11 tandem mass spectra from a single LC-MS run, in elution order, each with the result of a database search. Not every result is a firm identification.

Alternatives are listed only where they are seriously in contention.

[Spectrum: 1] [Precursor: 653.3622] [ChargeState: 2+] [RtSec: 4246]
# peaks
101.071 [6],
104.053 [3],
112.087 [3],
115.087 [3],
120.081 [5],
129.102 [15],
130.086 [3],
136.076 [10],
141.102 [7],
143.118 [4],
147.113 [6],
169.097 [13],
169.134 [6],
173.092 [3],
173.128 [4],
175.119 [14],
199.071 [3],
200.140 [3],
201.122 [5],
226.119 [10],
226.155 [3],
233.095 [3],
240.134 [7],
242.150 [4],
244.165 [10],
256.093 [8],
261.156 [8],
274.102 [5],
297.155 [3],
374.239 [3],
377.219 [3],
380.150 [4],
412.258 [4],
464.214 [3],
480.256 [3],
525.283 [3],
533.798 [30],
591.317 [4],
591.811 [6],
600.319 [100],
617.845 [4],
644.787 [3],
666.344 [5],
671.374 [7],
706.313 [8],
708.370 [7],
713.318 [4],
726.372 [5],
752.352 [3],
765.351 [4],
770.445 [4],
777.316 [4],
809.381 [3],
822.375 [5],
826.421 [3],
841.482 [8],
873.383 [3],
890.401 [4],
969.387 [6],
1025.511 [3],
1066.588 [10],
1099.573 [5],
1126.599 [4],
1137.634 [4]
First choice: APAPQAVTSAPAPK - 99%
Interpreted peaks:
| m/z | ion |
|---|---|
| 101.071 | Imm-Q |
| 129.102 | y1-H2O |
| 130.086 | y1-NH3 |
| 141.102 | a2 |
| 147.113 | y1 |
| 169.097 | b2 |
| 226.155 | y2-H2O |
| 240.134 | b3 |
| 244.165 | y2 |
| 297.155 | int APQ |
| 412.258 | y4 |
| 525.283 | y11-NH3++ |
| 533.798 | y11++ |
| 617.845 | y13++ |
| 671.374 | y7 |
| 770.445 | y8 |
| 841.482 | y9 |
| 1066.588 | y11 |
| 1137.634 | y12 |

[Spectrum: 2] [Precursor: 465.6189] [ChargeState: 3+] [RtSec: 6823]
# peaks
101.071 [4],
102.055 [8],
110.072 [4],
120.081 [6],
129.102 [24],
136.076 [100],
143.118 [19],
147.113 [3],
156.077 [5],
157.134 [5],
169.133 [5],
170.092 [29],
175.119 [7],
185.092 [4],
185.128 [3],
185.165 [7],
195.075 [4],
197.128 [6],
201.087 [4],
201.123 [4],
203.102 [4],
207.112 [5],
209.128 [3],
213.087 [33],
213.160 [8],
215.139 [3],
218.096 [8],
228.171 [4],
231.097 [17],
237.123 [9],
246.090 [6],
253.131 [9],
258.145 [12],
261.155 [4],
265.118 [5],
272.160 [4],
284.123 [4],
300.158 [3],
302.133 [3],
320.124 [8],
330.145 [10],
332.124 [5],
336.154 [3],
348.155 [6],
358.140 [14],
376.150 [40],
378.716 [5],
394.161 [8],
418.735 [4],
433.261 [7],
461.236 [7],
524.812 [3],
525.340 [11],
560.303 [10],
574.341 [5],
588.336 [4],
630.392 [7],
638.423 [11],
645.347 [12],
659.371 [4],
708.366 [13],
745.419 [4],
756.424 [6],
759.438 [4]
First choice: KPISVLPVVGEQK selected as M+1 - 90%
Interpreted peaks:
| m/z | ion |
|---|---|
| 101.071 | Imm-Q |
| 102.055 | Imm-E |
| 129.102 | y1-H2O |
| 147.113 | y1 |
| 209.128 | b2-NH3 |
| 258.145 | y2-NH3 |
| 378.716 | y7++ |
| 461.236 | y4 |
| 525.340 | b5 |
| 560.303 | y5 |
| 638.423 | b6 |
| 659.371 | y6 |
| 756.424 | y7 |

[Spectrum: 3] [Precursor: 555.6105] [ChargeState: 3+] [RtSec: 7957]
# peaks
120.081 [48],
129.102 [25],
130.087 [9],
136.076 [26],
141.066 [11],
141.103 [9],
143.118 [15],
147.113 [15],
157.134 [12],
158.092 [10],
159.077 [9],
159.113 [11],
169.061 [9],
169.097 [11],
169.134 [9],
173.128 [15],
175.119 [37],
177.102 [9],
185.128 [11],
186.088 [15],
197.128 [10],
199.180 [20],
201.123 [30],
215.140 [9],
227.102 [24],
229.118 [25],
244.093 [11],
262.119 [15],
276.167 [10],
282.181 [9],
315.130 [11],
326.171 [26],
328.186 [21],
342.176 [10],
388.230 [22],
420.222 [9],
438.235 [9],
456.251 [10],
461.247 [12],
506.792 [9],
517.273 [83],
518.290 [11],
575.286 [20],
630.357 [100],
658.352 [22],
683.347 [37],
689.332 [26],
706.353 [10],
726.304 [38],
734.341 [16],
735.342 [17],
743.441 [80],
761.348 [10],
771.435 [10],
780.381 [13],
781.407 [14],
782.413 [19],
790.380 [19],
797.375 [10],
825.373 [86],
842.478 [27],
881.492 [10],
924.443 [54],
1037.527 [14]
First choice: FNEALADITNNANTR selected as M+1 - 95%
Interpreted peaks:
| m/z | ion |
|---|---|
| 120.081 | Imm-F |
| 158.092 | y1-NH3 |
| 175.119 | y1 |
| 262.119 | b2 |
| 276.167 | y2 |
| 461.247 | y4 |
| 575.286 | b5 |
| 689.332 | y6 |
| 761.348 | b7 |
| 790.380 | y7 |

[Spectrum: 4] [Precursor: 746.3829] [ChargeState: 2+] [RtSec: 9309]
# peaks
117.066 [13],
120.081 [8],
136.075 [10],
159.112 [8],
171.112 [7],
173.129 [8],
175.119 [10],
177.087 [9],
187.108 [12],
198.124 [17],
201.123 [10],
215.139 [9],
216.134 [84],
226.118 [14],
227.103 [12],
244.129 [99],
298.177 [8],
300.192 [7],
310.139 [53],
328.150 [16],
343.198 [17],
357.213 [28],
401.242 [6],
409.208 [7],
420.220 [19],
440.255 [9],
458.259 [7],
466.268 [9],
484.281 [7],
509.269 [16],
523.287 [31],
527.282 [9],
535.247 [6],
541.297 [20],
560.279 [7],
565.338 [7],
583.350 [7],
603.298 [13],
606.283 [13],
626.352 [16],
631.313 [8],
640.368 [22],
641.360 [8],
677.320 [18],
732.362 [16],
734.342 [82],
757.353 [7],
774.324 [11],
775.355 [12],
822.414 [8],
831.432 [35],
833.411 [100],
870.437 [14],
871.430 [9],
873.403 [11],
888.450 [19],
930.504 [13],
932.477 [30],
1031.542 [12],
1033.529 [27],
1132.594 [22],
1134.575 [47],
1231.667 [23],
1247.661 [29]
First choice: QM(ox)LEASVLPETVSA selected as M+1 - 30%; none of these - 70%
Interpreted peaks:
| m/z | ion |
|---|---|
| 177.087 | y2 |
| 603.298 | y6 |
| 757.353 | b7-H2O |
| 775.355 | b7 |
| 870.437 | b8-H2O |
| 871.430 | b8-NH3 |
| 888.450 | b8 |

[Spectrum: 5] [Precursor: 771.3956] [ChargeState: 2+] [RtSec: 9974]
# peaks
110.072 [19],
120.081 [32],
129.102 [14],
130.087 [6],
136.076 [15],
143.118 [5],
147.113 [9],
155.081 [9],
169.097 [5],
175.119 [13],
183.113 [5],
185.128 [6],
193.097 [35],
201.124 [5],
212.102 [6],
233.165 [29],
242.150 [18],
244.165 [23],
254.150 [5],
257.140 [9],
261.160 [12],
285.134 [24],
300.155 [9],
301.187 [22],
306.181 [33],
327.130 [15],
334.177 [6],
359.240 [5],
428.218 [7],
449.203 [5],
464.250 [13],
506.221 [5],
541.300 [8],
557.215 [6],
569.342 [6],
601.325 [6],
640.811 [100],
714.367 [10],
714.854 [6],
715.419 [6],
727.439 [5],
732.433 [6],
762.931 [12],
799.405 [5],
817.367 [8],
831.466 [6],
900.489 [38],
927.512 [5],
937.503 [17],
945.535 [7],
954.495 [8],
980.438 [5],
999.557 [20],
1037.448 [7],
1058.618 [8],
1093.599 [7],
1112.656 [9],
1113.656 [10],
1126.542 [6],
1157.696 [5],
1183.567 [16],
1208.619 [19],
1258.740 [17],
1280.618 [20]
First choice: (cam)-YIDGVGTMSLSITK - 35%; none of these - 65%
Interpreted peaks:
| m/z | ion |
|---|---|
| 129.102 | y1-H2O |
| 130.087 | y1-NH3 |
| 136.076 | Imm-Y |
| 147.113 | y1 |
| 193.097 | a1 |
| 306.181 | a2 |
| 334.177 | b2 |
| 449.203 | b3 |
| 506.221 | b4 |
| 937.503 | y9 |
| 1093.599 | y11 |
| 1208.619 | y12 |

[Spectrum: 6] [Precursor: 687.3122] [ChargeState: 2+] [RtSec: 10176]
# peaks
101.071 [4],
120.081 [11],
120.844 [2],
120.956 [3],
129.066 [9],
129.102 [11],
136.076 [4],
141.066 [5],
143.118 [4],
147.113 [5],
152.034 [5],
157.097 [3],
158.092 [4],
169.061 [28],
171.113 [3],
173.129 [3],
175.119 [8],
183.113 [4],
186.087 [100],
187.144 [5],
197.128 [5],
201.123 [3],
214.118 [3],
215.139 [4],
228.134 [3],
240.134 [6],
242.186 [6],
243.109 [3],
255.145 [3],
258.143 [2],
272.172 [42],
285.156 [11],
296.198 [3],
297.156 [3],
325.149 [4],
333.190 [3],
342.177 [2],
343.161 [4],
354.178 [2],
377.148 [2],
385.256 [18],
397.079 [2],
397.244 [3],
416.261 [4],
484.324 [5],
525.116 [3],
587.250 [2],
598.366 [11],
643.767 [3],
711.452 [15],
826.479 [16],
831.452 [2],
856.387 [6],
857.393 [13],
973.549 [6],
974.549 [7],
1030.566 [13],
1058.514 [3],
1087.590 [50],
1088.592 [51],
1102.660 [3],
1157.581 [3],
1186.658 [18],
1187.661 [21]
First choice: LGGDEFVLLTEK with an iron(III) ion in place of three protons (+52.911 Da) (unlocalised) - 40%; none of these - 60%
Interpreted peaks:
| m/z | ion |
|---|---|
| 120.081 | Imm-F |
| 129.102 | y1-H2O |
| 143.118 | a2 |
| 147.113 | y1 |
| 171.113 | b2 |
| 228.134 | b3 |
| 258.143 | y2-H2O |
| 325.149 | b4-H2O |
| 343.161 | b4 |
| 525.116 | b5 |

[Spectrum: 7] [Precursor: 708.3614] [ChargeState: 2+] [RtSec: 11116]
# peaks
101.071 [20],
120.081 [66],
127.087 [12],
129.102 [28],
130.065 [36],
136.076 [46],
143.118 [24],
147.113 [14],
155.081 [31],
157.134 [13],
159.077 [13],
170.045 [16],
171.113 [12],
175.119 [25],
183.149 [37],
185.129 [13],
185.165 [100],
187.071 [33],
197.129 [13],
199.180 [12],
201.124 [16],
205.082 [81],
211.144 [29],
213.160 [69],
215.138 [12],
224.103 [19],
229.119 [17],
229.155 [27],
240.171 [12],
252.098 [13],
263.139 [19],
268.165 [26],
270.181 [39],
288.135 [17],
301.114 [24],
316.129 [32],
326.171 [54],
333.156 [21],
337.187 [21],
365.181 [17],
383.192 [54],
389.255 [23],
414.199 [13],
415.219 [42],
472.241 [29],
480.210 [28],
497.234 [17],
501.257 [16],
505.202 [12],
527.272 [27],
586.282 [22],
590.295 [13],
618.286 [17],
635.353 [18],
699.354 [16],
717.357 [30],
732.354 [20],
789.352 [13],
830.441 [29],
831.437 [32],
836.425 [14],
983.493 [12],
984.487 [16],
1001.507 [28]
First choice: VIGFN(deam)GQINGPLDA - 90%
Interpreted peaks:
| m/z | ion |
|---|---|
| 101.071 | Imm-Q |
| 120.081 | Imm-F |
| 185.165 | a2 |
| 187.071 | y2-H2O |
| 205.082 | y2 |
| 213.160 | b2 |
| 268.165 | int GPL |
| 270.181 | b3 |
| 301.114 | int N(deam)GQ |
| 326.171 | int PLD |
| 383.192 | int GPLD |
| 414.199 | int N(deam)GQI |
| 415.219 | y4 |
| 472.241 | y5 |
| 586.282 | y6 |
| 717.357 | b7 |
| 830.441 | b8 |
| 983.493 | b10-H2O |
| 984.487 | b10-NH3 |
| 1001.507 | b10 |

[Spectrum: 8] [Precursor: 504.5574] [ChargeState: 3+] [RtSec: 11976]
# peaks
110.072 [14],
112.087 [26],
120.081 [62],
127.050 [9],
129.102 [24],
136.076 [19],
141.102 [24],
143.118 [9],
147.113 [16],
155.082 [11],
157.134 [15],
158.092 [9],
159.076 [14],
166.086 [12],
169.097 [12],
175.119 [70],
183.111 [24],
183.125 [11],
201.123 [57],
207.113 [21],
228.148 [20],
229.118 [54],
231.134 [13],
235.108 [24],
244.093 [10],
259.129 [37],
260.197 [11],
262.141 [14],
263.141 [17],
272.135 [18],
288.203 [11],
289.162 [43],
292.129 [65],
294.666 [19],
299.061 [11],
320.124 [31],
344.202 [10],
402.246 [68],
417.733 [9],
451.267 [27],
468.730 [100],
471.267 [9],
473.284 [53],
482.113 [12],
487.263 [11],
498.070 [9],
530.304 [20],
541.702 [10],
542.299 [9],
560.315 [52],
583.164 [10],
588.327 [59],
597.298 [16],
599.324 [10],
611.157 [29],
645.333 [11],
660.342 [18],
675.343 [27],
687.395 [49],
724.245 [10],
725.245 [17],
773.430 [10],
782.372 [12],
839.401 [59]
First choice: IDAEELLDSAINR + an iron(III) ion in place of three protons (+52.911 Da) (site open) - 90%
Interpreted peaks:
| m/z | ion |
|---|---|
| 112.087 | Imm-R-NH3 |
| 158.092 | y1-NH3 |
| 175.119 | y1 |
| 201.123 | a2 |
| 229.118 | b2 |
| 272.135 | y2-NH3 |
| 289.162 | y2 |
| 402.246 | y3 |
| 473.284 | y4 |
| 482.113 | b4 |
| 498.070 | int DAE(fe)E |
| 542.299 | y5-H2O |
| 560.315 | y5 |
| 611.157 | b5 |
| 675.343 | y6 |

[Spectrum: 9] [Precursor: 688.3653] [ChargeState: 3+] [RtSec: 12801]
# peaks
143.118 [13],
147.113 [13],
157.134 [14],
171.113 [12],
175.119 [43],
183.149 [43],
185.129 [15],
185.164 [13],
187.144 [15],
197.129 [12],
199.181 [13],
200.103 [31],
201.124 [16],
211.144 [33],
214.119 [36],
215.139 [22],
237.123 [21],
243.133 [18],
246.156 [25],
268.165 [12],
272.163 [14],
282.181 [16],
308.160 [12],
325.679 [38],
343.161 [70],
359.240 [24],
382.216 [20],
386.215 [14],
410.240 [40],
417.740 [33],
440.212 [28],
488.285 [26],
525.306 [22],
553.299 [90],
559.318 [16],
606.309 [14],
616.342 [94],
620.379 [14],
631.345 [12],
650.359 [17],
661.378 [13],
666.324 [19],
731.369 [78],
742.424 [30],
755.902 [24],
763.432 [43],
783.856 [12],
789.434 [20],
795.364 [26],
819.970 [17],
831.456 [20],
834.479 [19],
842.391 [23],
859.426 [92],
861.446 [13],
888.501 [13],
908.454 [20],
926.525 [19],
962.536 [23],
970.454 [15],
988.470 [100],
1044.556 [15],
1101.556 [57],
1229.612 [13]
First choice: (cam)-VGEPLPLAQLEQDGAELAR - 70%; none of these - 30%
Interpreted peaks:
| m/z | ion |
|---|---|
| 157.134 | int LA-CO |
| 175.119 | y1 |
| 183.149 | int PL-CO |
| 185.129 | int LA |
| 200.103 | int AQ |
| 211.144 | int PL |
| 214.119 | b2 |
| 215.139 | int LE-CO |
| 243.133 | int LE |
| 246.156 | y2 |
| 282.181 | int PLA |
| 343.161 | b3 |
| 359.240 | y3 |
| 410.240 | int PLAQ |
| 440.212 | b4 |
| 488.285 | y4 |
| 525.306 | a5 |
| 553.299 | b5 |
| 559.318 | y5 |
| 606.309 | y11-H2O++ |
| 616.342 | y6 |
| 620.379 | int PLPLAQ |
| 731.369 | y7 |
| 755.902 | y14++ |
| 763.432 | b7 |
| 834.479 | b8 |
| 859.426 | y8 |
| 962.536 | b9 |
| 970.454 | y9-H2O |
| 988.470 | y9 |
| 1101.556 | y10 |
| 1229.612 | y11 |

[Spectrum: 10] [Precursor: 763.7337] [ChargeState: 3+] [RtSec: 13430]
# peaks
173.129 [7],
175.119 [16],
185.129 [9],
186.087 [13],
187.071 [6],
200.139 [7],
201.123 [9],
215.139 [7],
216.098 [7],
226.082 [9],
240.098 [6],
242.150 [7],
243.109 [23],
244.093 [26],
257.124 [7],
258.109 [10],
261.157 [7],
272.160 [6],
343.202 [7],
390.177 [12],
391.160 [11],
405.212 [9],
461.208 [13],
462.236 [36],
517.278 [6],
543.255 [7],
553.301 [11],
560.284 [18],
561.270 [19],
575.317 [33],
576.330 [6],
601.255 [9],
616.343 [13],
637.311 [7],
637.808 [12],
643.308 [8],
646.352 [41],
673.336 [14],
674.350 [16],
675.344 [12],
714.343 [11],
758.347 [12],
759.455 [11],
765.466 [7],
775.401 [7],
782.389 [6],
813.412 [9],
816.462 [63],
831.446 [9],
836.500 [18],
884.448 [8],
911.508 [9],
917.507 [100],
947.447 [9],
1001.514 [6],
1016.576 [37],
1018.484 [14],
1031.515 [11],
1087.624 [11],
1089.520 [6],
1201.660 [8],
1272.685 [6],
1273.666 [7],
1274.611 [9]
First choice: NQFAVLTN(deam)GAANAVTGIALGGSNK - 55%; N(deam)QFAVLTNGAANAVTGIALGGSNK - 10%; none of these - 35%
The site of the modification is ambiguous.
Interpreted peaks, assuming the first:
| m/z | ion |
|---|---|
| 173.129 | int VT-CO |
| 185.129 | int IA |
| 186.087 | int AN |
| 201.123 | int VT |
| 215.139 | int LT |
| 226.082 | b2-NH3 |
| 242.150 | int GIA |
| 243.109 | b2 |
| 244.093 | int N(deam)GA |
| 257.124 | int AAN |
| 261.157 | y2 |
| 272.160 | int AVT |
| 390.177 | b3 |
| 405.212 | y4 |
| 461.208 | b4 |
| 462.236 | y5 |
| 543.255 | b5-NH3 |
| 560.284 | b5 |
| 575.317 | y6 |
| 646.352 | y7 |
| 816.462 | y9 |
| 917.507 | y10 |
| 1016.576 | y11 |
| 1087.624 | y12 |
| 1201.660 | y13 |
| 1272.685 | y14 |

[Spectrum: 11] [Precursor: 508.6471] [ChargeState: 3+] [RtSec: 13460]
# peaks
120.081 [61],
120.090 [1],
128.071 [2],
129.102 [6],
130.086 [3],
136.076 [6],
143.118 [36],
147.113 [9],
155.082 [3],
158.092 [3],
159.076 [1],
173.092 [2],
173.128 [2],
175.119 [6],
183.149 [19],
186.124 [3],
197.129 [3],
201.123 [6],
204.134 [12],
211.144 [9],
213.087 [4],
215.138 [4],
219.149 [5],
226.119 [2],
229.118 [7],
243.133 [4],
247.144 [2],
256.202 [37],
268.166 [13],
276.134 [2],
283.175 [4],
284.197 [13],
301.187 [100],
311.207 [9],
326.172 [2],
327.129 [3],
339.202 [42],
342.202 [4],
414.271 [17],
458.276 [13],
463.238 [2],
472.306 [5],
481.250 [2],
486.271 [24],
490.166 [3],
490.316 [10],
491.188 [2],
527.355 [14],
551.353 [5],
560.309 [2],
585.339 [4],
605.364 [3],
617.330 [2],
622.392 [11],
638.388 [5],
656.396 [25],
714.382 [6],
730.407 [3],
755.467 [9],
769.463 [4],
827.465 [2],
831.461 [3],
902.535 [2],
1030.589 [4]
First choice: (cam)-IIPIGAFVEILPGK - 70%; none of these - 30%
Interpreted peaks:
| m/z | ion |
|---|---|
| 120.081 | Imm-F |
| 129.102 | y1-H2O |
| 130.086 | y1-NH3 |
| 143.118 | a1 |
| 147.113 | y1 |
| 155.082 | int PG |
| 183.149 | int IP-CO |
| 186.124 | y2-H2O |
| 201.123 | int VE-CO |
| 204.134 | y2 |
| 211.144 | int IP |
| 215.138 | int EI-CO |
| 219.149 | int FV-CO |
| 229.118 | int VE |
| 243.133 | int EI |
| 247.144 | int FV |
| 256.202 | a2 |
| 268.166 | int PIG |
| 276.134 | int GAF |
| 283.175 | y3-H2O |
| 284.197 | b2 |
| 301.187 | y3 |
| 339.202 | int PIGA |
| 342.202 | int VEI |
| 414.271 | y4 |
| 486.271 | int PIGAF |
| 527.355 | y5 |
| 551.353 | b5 |
| 585.339 | int PIGAFV |
| 622.392 | b6 |
| 638.388 | y6-H2O |
| 656.396 | y6 |
| 755.467 | y7 |
| 769.463 | b7 |
| 902.535 | y8 |
| 1030.589 | y10 |

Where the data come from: The sample: organism: Synechococcus; treatment: cyanophage infection. The peptides come from proteins digested with trypsin. For these measurements the instrument was Q Exactive and fragmentation was done by HCD.